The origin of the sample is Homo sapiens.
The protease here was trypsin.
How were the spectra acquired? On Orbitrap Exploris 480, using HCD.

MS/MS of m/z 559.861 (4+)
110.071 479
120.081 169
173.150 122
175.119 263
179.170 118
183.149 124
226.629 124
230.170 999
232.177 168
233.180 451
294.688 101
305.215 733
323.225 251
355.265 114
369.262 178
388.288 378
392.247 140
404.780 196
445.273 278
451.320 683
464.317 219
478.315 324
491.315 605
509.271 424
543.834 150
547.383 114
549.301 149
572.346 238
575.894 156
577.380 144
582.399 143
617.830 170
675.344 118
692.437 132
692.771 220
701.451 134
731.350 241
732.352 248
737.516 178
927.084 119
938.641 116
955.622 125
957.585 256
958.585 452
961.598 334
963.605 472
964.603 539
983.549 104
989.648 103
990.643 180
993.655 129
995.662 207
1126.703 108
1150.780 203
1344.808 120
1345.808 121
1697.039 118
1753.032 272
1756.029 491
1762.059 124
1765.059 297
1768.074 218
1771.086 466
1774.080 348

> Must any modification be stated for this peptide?
Yes. To be listed: a TMTpro tag on the N-terminus, a TMTpro tag on K1, a TMTpro tag on K8 and a TMTpro tag on K9.

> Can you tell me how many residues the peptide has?
Number of residues: 9.

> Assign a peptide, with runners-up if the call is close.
{"(tmtpro)-K(tmtpro)AFMGPLK(tmtpro)K(tmtpro)": "99%"}

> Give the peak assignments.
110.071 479 ?
120.081 169 imm. F
173.150 122 ?
175.119 263 ?
179.170 118 ?
183.149 124 ?
226.629 124 ?
230.170 999 ?
232.177 168 ?
233.180 451 ?
294.688 101 ?
305.215 733 whole tag
323.225 251 ?
355.265 114 ?
369.262 178 b1^2
388.288 378 ?
392.247 140 ?
404.780 196 b2^2
445.273 278 ?
451.320 683 y1
464.317 219 ?
478.315 324 b3^2
491.315 605 ?
509.271 424 ?
543.834 150 b4^2
547.383 114 y4^2
549.301 149 ?
572.346 238 b5^2
575.894 156 y5^2
577.380 144 ?
582.399 143 ?
617.830 170 ?
675.344 118 ?
692.437 132 ?
692.771 220 ?
701.451 134 ?
731.350 241 ?
732.352 248 ?
737.516 178 b1
927.084 119 ?
938.641 116 ?
955.622 125 b3
957.585 256 ?
958.585 452 ?
961.598 334 ?
963.605 472 ?
964.603 539 ?
983.549 104 ?
989.648 103 ?
990.643 180 ?
993.655 129 ?
995.662 207 ?
1126.703 108 ?
1150.780 203 y5
1344.808 120 ?
1345.808 121 ?
1697.039 118 ?
1753.032 272 ?
1756.029 491 ?
1762.059 124 ?
1765.059 297 ?
1768.074 218 ?
1771.086 466 ?
1774.080 348 ?

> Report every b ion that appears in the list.
b1, b2, b3, b4 and b5.

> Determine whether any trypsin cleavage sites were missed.
Yes, 2: after K1 and K8.